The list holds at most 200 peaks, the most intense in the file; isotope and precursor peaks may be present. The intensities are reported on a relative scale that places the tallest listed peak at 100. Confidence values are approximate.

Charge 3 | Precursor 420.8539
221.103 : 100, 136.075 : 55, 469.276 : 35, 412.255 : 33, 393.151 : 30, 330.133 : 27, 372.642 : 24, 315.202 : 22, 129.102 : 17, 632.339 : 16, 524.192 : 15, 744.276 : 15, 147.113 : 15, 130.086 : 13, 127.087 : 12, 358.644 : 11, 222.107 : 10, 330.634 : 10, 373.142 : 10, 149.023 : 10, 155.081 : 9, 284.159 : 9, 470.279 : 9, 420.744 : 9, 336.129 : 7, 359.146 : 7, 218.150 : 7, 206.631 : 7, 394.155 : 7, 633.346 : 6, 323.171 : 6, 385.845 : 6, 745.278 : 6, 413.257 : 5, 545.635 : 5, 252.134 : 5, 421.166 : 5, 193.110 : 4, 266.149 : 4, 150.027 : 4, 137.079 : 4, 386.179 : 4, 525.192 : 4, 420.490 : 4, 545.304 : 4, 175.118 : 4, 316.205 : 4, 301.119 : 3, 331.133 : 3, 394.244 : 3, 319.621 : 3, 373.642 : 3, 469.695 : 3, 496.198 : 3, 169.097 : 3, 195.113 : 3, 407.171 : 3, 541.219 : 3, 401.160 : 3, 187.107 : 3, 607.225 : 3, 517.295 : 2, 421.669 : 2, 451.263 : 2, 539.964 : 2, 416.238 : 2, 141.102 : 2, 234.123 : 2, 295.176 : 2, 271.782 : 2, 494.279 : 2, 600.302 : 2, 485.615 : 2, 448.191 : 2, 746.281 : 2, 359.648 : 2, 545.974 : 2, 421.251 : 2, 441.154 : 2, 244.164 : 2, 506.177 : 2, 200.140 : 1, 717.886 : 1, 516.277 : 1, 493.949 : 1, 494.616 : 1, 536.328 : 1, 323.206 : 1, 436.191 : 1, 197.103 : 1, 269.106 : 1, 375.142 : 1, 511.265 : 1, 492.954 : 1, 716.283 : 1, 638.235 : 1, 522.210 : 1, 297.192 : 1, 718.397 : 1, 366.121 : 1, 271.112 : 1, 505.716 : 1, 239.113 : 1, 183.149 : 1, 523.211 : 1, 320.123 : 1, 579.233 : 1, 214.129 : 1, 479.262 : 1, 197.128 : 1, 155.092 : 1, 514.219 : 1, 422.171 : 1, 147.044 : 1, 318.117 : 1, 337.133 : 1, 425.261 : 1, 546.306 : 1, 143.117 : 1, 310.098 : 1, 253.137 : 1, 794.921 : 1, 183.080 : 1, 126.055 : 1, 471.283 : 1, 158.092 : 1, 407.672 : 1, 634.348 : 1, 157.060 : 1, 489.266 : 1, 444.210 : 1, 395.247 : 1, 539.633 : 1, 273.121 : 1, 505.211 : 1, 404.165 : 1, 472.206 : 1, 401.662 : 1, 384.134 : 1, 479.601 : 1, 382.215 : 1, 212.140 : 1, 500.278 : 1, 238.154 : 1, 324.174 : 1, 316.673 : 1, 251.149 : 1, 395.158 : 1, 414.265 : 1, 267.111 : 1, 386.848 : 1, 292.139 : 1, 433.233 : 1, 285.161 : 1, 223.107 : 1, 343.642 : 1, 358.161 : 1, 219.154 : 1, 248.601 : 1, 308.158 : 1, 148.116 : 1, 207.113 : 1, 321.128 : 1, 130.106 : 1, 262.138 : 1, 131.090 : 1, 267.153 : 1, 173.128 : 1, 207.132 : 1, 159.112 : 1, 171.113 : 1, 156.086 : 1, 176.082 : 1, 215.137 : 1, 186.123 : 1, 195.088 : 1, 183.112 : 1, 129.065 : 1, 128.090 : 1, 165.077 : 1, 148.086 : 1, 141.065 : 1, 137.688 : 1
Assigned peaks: y1 +K (147.113); y2 +A (218.150); y3 +P (315.202); y4 +P (412.255); y4++ (206.631); y5 +G (469.276); y6 +Y (632.339); y6++ (316.673); b1 +[Carbamidomethyl]-H (195.088); b3 +MD (441.154); b9++ (522.210); y1-H2O (129.102); y1-NH3 (130.086); y2-H2O (200.140); y3-H2O (297.192); y4-H2O (394.244); y6-NH3++ (308.158); internal GPP (252.134); internal PPA (266.149); internal GPPA (323.171); imm Y (136.075); y1-H2O 13C (130.106); y1-NH3 13C (131.090); imm Y 13C (137.079); y1 13C (148.116); y4++ 13C (207.132); y2 13C (219.154); internal GPP 13C (253.137); internal PPA 13C (267.153); y3 13C (316.205); internal GPPA 13C (324.174); y4-H2O 13C (395.247); y4 13C (413.257); y5 13C (470.279); y5 13C2 (471.283); y6 13C (633.346); y6 13C2 (634.348)
Match: [Carbamidomethyl]-HMDGMYGPPAK
How sure: 50%
Also possible: HMDGM[Carbamidomethyl]YGPPAK 15%; HMD[Carbamidomethyl]GMYGPPAK 5%
Precursor neutral mass: 1259.540 Da

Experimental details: The material is from Homo sapiens. Peptides were generated by digestion with trypsin. Acquisition: HCD on LTQ Orbitrap Elite.